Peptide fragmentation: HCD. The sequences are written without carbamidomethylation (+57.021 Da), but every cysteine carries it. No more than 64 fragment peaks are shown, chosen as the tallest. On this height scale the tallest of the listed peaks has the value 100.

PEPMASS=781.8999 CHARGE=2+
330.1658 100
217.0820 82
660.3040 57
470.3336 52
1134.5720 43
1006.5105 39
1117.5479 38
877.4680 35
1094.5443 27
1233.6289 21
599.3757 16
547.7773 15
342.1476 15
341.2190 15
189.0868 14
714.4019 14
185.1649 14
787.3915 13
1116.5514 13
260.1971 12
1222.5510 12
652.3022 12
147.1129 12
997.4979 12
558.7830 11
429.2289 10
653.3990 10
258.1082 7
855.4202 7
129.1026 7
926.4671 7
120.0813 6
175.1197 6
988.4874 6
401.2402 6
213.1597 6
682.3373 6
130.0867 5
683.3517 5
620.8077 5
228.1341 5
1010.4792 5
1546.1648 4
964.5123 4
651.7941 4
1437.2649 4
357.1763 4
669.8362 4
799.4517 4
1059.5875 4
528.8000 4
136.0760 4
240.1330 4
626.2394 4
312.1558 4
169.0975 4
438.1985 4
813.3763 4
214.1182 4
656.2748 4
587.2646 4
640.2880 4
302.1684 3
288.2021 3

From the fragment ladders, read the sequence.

The precursor appears at m/z 781.8999 with charge 2+; its neutral mass is 1561.785 Da.

y series | from C-terminus | start H2O + H+ (19.018):
y1 147.1129: +128.0951 = K
y2 260.1971: +113.0842 = L/I
y4 470.3336: +210.1365 = possibly L/I + P (order not shown)
y5 599.3757: +129.0421 = E
y6 714.4019: +115.0262 = D
y7 877.4680: +163.0661 = Y
y8 1006.5105: +129.0425 = E
y9 1134.5720: +128.0615 = Q
y10 1233.6289: +99.0569 = V
Last y ion to whole peptide (MH+): 329.16 = a gap (residues unknown)

The b series goes from the N-terminus, and its starting value is a proton (1.007):
b2 217.0820: +216.0747 = possibly D + T, or E + S (order not shown)
b3 330.1658: +113.0838 = L/I

Together the steps give [gap 216.0747]LVQEYDE[gap 210.1365]LK, with each open stretch written as its mass. Read L as L or I.

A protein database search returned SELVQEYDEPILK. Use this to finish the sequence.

The gap of 216.0747 is SE, calculated 216.075.
The gap of 210.1365 is PI, calculated 210.137.
Calculated mass 1561.788 Da; observed 1561.785 Da.

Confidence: almost certain
Annotation:
m/z 147.1129: y1 +K
m/z 260.1971: y2 +L
m/z 470.3336: y4 +PI
m/z 599.3757: y5 +E
m/z 714.4019: y6 +D
m/z 877.4680: y7 +Y
m/z 1006.5105: y8 +E
m/z 1134.5720: y9 +Q
m/z 1233.6289: y10 +V
m/z 217.0820: b2 +SE
m/z 330.1658: b3 +L
m/z 129.1026: y1-H2O
m/z 130.0867: y1-NH3
m/z 1116.5514: y9-H2O
m/z 1117.5479: y9-NH3
m/z 558.7830: y9-H2O(2+)
m/z 312.1558: b3-H2O
m/z 189.0868: a2
m/z 302.1684: a3
m/z 185.1649: LV-CO internal
m/z 213.1597: LV internal
m/z 228.1341: VQ internal
m/z 258.1082: QE internal
m/z 341.2190: LVQ internal
m/z 357.1763: VQE internal
m/z 136.0760: immonium Y